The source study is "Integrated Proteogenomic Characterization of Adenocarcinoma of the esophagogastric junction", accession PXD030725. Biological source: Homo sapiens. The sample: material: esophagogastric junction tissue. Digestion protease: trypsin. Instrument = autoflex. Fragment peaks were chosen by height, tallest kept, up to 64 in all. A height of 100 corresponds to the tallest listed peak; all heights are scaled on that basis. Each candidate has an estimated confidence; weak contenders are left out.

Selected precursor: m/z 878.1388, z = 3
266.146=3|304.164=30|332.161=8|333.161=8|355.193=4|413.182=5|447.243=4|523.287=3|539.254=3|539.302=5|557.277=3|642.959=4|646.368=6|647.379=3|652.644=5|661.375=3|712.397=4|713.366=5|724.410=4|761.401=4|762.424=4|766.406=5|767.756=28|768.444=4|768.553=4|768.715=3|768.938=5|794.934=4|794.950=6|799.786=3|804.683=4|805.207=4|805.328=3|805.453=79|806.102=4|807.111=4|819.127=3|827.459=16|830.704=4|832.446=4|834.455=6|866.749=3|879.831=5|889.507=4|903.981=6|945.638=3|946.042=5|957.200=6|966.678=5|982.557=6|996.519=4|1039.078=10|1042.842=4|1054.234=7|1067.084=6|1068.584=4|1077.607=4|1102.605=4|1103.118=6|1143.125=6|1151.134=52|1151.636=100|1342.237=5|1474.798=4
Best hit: W[Dioxidation]LPAGDALLQMITIHLPSPVTAQK (confidence 0.40)
Annotation:
266.146=3 = ?|304.164=30 = a2|332.161=8 = b2|333.161=8 = ?|355.193=4 = ?|413.182=5 = ?|447.243=4 = ?|523.287=3 = ?|539.254=3 = b5-18|539.302=5 = y10(2+)|557.277=3 = b5|642.959=4 = ?|646.368=6 = y12(2+)|647.379=3 = ?|652.644=5 = ?|661.375=3 = ?|712.397=4 = y7-18|713.366=5 = ?|724.410=4 = ?|761.401=4 = ?|762.424=4 = ?|766.406=5 = ?|767.756=28 = y22(3+)|768.444=4 = y14(2+)|768.553=4 = ?|768.715=3 = ?|768.938=5 = ?|794.934=4 = ?|794.950=6 = ?|799.786=3 = ?|804.683=4 = ?|805.207=4 = ?|805.328=3 = ?|805.453=79 = y23(3+)|806.102=4 = ?|807.111=4 = ?|819.127=3 = ?|827.459=16 = y8|830.704=4 = ?|832.446=4 = ?|834.455=6 = ?|866.749=3 = ?|879.831=5 = ?|889.507=4 = ?|903.981=6 = ?|945.638=3 = ?|946.042=5 = ?|957.200=6 = ?|966.678=5 = ?|982.557=6 = ?|996.519=4 = ?|1039.078=10 = ?|1042.842=4 = ?|1054.234=7 = ?|1067.084=6 = y20(2+)|1068.584=4 = ?|1077.607=4 = y10|1102.605=4 = y21(2+)|1103.118=6 = ?|1143.125=6 = ?|1151.134=52 = y22(2+)|1151.636=100 = y22(2+)+i|1342.237=5 = ?|1474.798=4 = ?